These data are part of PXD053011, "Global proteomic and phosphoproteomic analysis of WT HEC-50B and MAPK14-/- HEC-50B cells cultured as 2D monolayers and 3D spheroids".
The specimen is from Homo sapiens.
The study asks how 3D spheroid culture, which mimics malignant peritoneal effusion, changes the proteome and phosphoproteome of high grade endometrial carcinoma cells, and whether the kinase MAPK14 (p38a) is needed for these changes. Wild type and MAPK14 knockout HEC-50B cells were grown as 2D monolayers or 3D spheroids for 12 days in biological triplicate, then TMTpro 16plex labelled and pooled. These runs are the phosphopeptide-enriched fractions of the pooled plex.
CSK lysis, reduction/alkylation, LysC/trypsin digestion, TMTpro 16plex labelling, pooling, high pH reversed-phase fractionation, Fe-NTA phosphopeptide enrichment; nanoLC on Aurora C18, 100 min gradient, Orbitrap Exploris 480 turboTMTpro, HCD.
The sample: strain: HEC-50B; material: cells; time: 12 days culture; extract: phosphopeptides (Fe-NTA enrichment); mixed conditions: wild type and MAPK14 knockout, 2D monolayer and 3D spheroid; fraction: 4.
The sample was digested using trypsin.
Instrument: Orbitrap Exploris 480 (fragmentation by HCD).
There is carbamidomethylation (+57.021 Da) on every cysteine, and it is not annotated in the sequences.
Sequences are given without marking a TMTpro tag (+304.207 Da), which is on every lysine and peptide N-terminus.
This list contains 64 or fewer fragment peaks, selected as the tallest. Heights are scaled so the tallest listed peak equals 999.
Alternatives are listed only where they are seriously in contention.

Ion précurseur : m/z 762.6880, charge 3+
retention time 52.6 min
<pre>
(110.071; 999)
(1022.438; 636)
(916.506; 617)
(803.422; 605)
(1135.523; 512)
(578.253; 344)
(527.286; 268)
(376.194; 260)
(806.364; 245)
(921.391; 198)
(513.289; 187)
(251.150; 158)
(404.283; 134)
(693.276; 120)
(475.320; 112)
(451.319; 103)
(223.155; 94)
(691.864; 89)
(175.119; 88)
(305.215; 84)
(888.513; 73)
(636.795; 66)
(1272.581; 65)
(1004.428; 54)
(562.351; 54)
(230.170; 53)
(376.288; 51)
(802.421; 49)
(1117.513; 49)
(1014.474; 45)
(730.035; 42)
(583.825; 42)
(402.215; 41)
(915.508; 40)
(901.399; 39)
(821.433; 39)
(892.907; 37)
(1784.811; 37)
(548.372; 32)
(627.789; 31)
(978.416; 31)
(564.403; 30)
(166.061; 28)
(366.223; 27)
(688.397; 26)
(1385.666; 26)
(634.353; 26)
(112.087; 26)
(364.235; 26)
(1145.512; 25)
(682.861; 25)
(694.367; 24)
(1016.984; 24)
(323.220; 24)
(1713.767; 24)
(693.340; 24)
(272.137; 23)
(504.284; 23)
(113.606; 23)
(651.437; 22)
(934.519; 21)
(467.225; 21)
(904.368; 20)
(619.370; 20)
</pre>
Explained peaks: immonium H 110.071, immonium R-NH3 112.087, y1 175.119, int(LH-CO) 223.155, int(LH) 251.150, y2-NH3 272.137, cleaved tag 305.215, int(LHL) 364.235, y3 376.194, a1 376.288, b1 404.283, int(HLTD) 467.225, b2 475.320, b8-H3PO4(2+) 527.286, b3 562.351, y5 578.253, b9-H3PO4(2+) 583.825, b4 619.370, y11-H2O(2+) 627.789, b10-H3PO4(2+) 634.353, y11(2+) 636.795, b5-H3PO4 688.397, b11-H3PO4(2+) 691.864, y6 693.276, y12(2+) 693.340, parent-H3PO4(3+) 730.035, b6-H3PO4 803.422, y7 806.364, y17-H3PO4(2+) 892.907, b6 901.399, y8-NH3 904.368, b7-H3PO4 916.506, y8 921.391, y9-H2O 1004.428, b7 1014.474, y9 1022.438, y10-H2O 1117.513, y10 1135.523, y11 1272.581, y12 1385.666, y16-H3PO4 1713.767, y17-H3PO4 1784.811
Sequence: VASGS(ph)DLHLTDIDSDSNR
Posterior probability: 99%
PTMs: phosphorylation on S5
Formula: C84[13C]7H150N25[15N]2O39P
Calculated mass: 2285.0497 Da
Error: -3.3 ppm
Explained intensity: 87%
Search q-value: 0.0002
Source protein: Unconventional myosin-XVIIIa (MYO18A, Q92614)
Organism: Homo sapiens
Neutral mass: 2285.042 Da
Order not shown by the fragments: S5-D6, S14-D15, S16-N17